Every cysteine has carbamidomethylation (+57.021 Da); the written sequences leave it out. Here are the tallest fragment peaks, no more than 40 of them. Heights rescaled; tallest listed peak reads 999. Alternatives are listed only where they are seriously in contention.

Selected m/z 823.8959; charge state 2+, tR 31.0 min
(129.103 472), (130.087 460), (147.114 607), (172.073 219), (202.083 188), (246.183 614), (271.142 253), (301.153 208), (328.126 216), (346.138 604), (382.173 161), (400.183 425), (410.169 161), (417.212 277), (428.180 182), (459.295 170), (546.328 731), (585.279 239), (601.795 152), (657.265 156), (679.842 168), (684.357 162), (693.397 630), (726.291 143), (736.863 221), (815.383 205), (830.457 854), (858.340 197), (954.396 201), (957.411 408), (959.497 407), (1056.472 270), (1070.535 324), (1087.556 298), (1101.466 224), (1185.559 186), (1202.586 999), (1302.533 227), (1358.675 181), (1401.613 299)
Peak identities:
* 147.11 = y1 +K
* 246.18 = y2 +V
* 459.30 = y4 +NV
* 546.33 = y5 +S
* 693.40 = y6 +F
* 830.46 = y7 +H
* 959.50 = y8 +E
* 1087.56 = y9 +Q
* 1202.59 = y10 +D
* 601.80 = y10++
* 1358.68 = y12 +GV
* 679.84 = y12++
* 736.86 = y13++ +N
* 346.14 = b4
* 954.40 = b9
* 1101.47 = b10 +F
* 1302.53 = b12 +SN
* 1401.61 = b13 +V
* 129.10 = y1-H2O
* 130.09 = y1-NH3
* 1070.54 = y9-NH3
* 1185.56 = y10-NH3
* 328.13 = b4-H2O
* 428.18 = b5-NH3
* 815.38 = precursor-NH3++
* 172.07 = int. NG
* 202.08 = int. SN
* 271.14 = int. NGV
* 301.15 = int. SNV
* 400.18 = int. GVDQ
Peptide matches: {"SSNGVDQEHFSNVVK": "99%"}
PTMs: none | Monoisotopic mass: 1645.7696 Da | Share of listed intensity explained: 83% | Neutral mass: 1645.777 Da | Order not fixed by the main ion series: none

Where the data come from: Sample source (organism): Homo sapiens. Dissociation method: HCD.